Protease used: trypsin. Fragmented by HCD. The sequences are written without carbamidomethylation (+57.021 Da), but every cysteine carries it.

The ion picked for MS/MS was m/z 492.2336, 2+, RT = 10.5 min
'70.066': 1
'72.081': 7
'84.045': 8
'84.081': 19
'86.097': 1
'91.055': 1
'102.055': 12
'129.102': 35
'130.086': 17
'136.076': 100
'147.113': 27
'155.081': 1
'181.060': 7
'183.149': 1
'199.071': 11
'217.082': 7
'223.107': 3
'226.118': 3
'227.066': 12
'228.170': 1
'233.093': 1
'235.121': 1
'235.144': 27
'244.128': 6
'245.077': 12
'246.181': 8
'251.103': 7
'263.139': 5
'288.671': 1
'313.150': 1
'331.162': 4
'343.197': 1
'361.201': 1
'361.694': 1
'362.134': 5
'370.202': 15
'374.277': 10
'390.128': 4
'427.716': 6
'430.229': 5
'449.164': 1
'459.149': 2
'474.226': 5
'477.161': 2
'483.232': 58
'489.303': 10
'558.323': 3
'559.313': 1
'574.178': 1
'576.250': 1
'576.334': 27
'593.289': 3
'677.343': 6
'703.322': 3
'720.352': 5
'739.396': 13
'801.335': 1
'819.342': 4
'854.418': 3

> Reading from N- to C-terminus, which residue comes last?
It is lysine (K).

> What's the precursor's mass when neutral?
In daltons, 982.453, from (m/z − 1.00728) × 2.

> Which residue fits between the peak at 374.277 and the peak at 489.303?
The observed gap, 115.026, agrees with the residue mass of aspartate (D), 115.027.

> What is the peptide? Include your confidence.
EDYSDKVK
Probability correct: 90%

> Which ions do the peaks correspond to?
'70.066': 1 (?)
'72.081': 7 (Imm-V)
'84.045': 8 (Imm-E-H2O)
'84.081': 19 (Imm-K-NH3)
'86.097': 1 (?)
'91.055': 1 (?)
'102.055': 12 (a1)
'129.102': 35 (y1-H2O)
'130.086': 17 (y1-NH3)
'136.076': 100 (Imm-Y)
'147.113': 27 (y1)
'155.081': 1 (?)
'181.060': 7 (?)
'183.149': 1 (?)
'199.071': 11 (?)
'217.082': 7 (a2)
'223.107': 3 (internal-YS-CO)
'226.118': 3 (?)
'227.066': 12 (b2-H2O)
'228.170': 1 (y2-H2O)
'233.093': 1 (internal-YS-H2O)
'235.121': 1 (?)
'235.144': 27 (?)
'244.128': 6 (internal-DK)
'245.077': 12 (b2)
'246.181': 8 (y2)
'251.103': 7 (internal-YS)
'263.139': 5 (?)
'288.671': 1 (y5^2)
'313.150': 1 (internal-SDK-H2O)
'331.162': 4 (internal-SDK)
'343.197': 1 (internal-DKV)
'361.201': 1 (y6-H2O^2)
'361.694': 1 (?)
'362.134': 5 (?)
'370.202': 15 (y6^2)
'374.277': 10 (y3)
'390.128': 4 (b3-H2O)
'427.716': 6 (y7^2)
'430.229': 5 (internal-SDKV)
'449.164': 1 (?)
'459.149': 2 (?)
'474.226': 5 (?)
'477.161': 2 (b4-H2O)
'483.232': 58 (precursor-H2O^2)
'489.303': 10 (y4)
'558.323': 3 (y5-H2O)
'559.313': 1 (y5-NH3)
'574.178': 1 (?)
'576.250': 1 (?)
'576.334': 27 (y5)
'593.289': 3 (?)
'677.343': 6 (?)
'703.322': 3 (?)
'720.352': 5 (?)
'739.396': 13 (y6)
'801.335': 1 (?)
'819.342': 4 (?)
'854.418': 3 (y7)

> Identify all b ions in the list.
b2.

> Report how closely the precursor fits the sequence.
m/z calculated: 492.2376. Resulting error: -8.2 ppm.

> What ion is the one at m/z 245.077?
m/z 245.077: b2, the first 2 residues (ED), charge 1+.